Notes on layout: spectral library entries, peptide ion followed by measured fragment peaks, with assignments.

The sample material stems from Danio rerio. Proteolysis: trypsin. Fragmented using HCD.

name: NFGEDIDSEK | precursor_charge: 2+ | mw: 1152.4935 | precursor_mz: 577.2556
peak_mz	norm. int.	Annotation
234.124	100	a(2)
892.391	97	y(8)
120.081	76	immonium F
363.188	28	y(3)
706.327	26	y(6)
478.215	25	y(4)
217.098	24
591.300	19	y(5)
130.065	18
262.119	17	b(2)
175.087	15
147.113	15	y(1)
835.369	15	y(7)
173.129	13
1049.444	12
525.226	12
129.102	11	y(1)-H2O
952.505	11
560.228	10
874.380	9	y(8)-H2O
302.099	9	GED internal
245.093	8	b(2)-NH3
369.225	8
130.087	7	y(1)-NH3
215.082	7
276.156	6	y(2)
817.358	6	y(7)-H2O
258.145	6	y(2)-H2O
201.124	6
243.077	6
1039.461	5	y(9)
235.108	5
460.204	4	y(4)-H2O
459.152	4
205.098	4	FG internal
187.072	4	GE internal
172.076	4
319.141	4	b(3)
529.157	4
229.119	3	DI internal
344.146	3	DID internal
838.461	3
189.103	3
687.263	3
285.087	3
260.104	3
746.285	3
387.188	3
175.119	3
216.114	3
951.502	3
856.370	3
345.177	3	y(3)-H2O
539.331	3
530.210	3
240.135	2
415.183	2	GEDI internal
177.103	2	FG-CO internal
633.204	2
626.362	2
728.276	2
227.227	2
419.734	2
902.374	2
$$$$
Probability correct: 99%

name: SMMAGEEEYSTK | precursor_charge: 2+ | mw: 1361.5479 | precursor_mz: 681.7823
peak_mz	norm. int.	Annotation
191.085	100	a(2)
143.082	92
219.080	79	b(2)
942.407	59	y(8)
1013.444	57	y(9)
1144.485	30	y(10)
335.193	23	y(3)
498.257	23	y(4)
175.090	19	MA-CO internal
350.121	17	b(3)
756.343	16	y(6)
627.299	12	y(5)
203.085	11	MA internal
248.161	9	y(2)
885.386	8	y(7)
259.093	8	EE internal
147.113	7	y(1)
305.099	7
187.072	6	GE internal
445.157	5	GEEE internal
516.195	5
316.114	4	GEE internal
258.109	4	AGE internal
924.398	4	y(8)-H2O
235.094	4	MM-CO internal
995.433	4	y(9)-H2O
171.077	3
738.335	3	y(6)-H2O
679.258	3
187.090	3
422.158	3	EEY internal
387.152	3	AGEE internal
332.110	3	b(3)-H2O
609.289	3	y(5)-H2O
647.235	3
856.400	3
282.145	2
230.150	2	y(2)-H2O
201.124	2
260.108	2	MAG internal
263.089	2	MM internal
159.077	2	GE-CO internal
421.158	2	b(4)
1126.478	2	y(10)-H2O
216.098	2
480.246	2	y(4)-H2O
241.083	2	EE-H2O internal
227.229	2
317.183	2	y(3)-H2O
810.295	2
193.081	2
608.219	2
388.134	2	EEE internal
927.440	2
766.286	2
518.191	2
867.376	2	y(7)-H2O
404.147	2	EEY-H2O internal
272.107	2
290.117	2
634.240	2
536.326	2
300.157	2
498.190	2
$$$$
Probability correct: 99%

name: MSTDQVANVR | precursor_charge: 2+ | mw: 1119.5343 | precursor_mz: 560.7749
peak_mz	norm. int.	Annotation
129.103	100
459.269	84	y(4)
989.504	70	y(9)
686.396	70	y(6)
902.472	66	y(8)
558.337	62	y(5)
801.424	61	y(7)
175.119	41	y(1)
191.085	38	a(2)
253.094	38
147.113	33
130.087	27
146.064	26
219.080	24	b(2)
669.370	24	y(6)-NH3
235.120	23
623.283	22
201.124	18
388.232	18	y(3)
189.088	18	ST internal
227.228	18
262.140	17
368.121	15
209.093	14
217.083	13	TD internal
302.117	13	b(3)-H2O
171.077	13	ST-H2O internal
136.076	11
225.099	11
704.375	11
473.762	11
236.068	10
244.094	9	DQ internal
971.496	9	y(9)-H2O
345.143	9	TDQ internal
200.141	9
184.109	9
442.735	9	y(8)-H2O²⁺
953.486	9
359.706	9
477.257	8
476.265	8
672.373	8
143.082	8
900.486	7
226.120	7
327.132	7	TDQ-H2O internal
199.072	7	TD-H2O internal
334.697	7
227.213	7
301.188	7
784.402	7	y(7)-NH3
166.062	7
787.402	7
294.150	7
158.093	7	y(1)-NH3
946.518	7
201.070	6	b(2)-H2O
171.114	6	VA internal
482.210	6
286.104	6
161.093	6	ST-CO internal
230.151	6
608.226	6
$$$$
Probability correct: 99%

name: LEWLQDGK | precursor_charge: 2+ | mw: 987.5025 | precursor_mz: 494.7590
peak_mz	norm. int.	Annotation
215.140	100	a(2)
746.385	81	y(6)
159.092	66	immonium W
560.305	55	y(5)
488.248	48
157.134	46
147.113	40	y(1)
243.135	37	b(2)
447.221	37	y(4)
185.165	37
129.103	36	y(1)-H2O
777.392	34
430.193	34	y(4)-NH3
319.162	34	y(3)
288.204	33
110.072	32
803.428	31
204.135	30	y(2)
136.076	28
260.198	28
429.211	27	b(3)
875.425	27	y(7)
120.081	26
235.108	25
657.359	25
185.129	23
130.087	22	y(1)-NH3
244.094	22	QD internal
175.119	21
133.061	20
775.405	19
874.465	18
272.177	18
688.401	17
213.160	16
587.315	14
617.363	13
876.457	12
365.182	12	y(6)-NH3²⁺
300.153	12
197.129	11
250.119	11
226.119	11
358.136	10
207.113	10
857.416	10	y(7)-H2O
760.364	10
227.222	9
411.203	9	b(3)-H2O
504.279	9
794.417	9
300.176	9
466.242	8
170.060	7
187.145	7
774.399	7
242.151	7	LQ internal
147.077	7
227.067	7
155.082	7
471.220	6
275.126	6
130.065	6
593.378	6
$$$$
Probability correct: 99%